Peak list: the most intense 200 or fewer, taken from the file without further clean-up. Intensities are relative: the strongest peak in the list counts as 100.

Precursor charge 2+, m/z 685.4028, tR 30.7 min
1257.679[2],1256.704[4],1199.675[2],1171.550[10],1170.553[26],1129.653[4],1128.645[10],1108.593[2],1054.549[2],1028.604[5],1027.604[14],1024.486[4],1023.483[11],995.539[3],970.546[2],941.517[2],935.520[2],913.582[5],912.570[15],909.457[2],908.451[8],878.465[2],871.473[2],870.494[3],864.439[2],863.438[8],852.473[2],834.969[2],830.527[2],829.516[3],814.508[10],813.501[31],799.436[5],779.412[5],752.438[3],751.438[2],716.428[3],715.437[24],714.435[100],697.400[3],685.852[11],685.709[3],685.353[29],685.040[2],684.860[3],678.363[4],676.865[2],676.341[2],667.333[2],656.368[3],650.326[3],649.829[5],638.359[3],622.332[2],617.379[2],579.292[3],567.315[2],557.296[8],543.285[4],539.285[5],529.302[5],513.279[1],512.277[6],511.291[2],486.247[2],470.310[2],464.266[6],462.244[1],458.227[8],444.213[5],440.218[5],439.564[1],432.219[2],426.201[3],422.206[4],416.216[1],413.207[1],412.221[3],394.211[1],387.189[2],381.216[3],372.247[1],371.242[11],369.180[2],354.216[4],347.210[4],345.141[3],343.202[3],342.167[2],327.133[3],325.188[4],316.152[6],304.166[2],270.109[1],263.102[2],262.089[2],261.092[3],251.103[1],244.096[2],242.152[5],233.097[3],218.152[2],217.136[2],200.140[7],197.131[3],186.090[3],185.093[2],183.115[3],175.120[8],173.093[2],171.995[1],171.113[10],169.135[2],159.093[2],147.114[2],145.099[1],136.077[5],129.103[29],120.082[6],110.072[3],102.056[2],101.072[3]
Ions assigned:
175.120: y1 +R
371.242: y3 +PV
470.310: y4 +V
617.379: y5 +F
714.435: y6 +P
813.501: y7 +V
912.570: y8 +V
1027.604: y9 +D
1128.645: y10 +T
1199.675: y11 +A
1256.704: y12 +G
171.113: b2 +LG
242.152: b3 +A
343.202: b4 +T
458.227: b5 +D
557.296: b6 +V
656.368: b7 +V
354.216: y3-NH3
697.400: y6-NH3
325.188: b4-H2O
440.218: b5-H2O
539.285: b6-H2O
638.359: b7-H2O
529.302: a6
145.099: internal AT-CO
169.135: internal VP-CO
173.093: internal AT
197.131: internal VP
316.152: internal TDV
345.141: internal GATD
387.189: internal ATDV
120.082: immonium F
372.247: y3 iso1
715.437: y6 iso1
814.508: y7 iso1
1028.604: y9 iso1
1129.653: y10 iso1
Ranked matches:
* LGATDVVPFVPVR (confidence 99%)
Formula: C64H104N16O17
Calculated mass: 1368.7765 Da
Error: +10.6 ppm
Matched intensity: 50%
Cleavages seen: 11 of 12
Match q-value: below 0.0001
Source protein: glutamate formimidoyltransferase (DEACI_0871, A0A8S0W6X4)
Protein's organism: Acididesulfobacillus acetoxydans
Observed mass: 1368.791 Da
Order taken from the database: P11-V12
Probably co-isolated: AKFDETVDAAFR, charge 2, m/z 685.35; its peaks: b2 200.140, b3 347.210, y4 464.266, y5 579.292, y6 678.363, y7 779.412, y8 908.451, y9 1023.483, y10 1170.553

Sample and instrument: Sample organism: Acididesulfobacillus acetoxydans. The sample: strain: DSM 29876; material: cells; medium: anoxic basal medium with glycerol and yeast extract; time: mid-exponential phase; treatment: nitrate as electron acceptor (20 mM nitrate). The peptides result from digestion with trypsin. Tandem mass spectra were obtained on Orbitrap Exploris 480 by means of HCD fragmentation.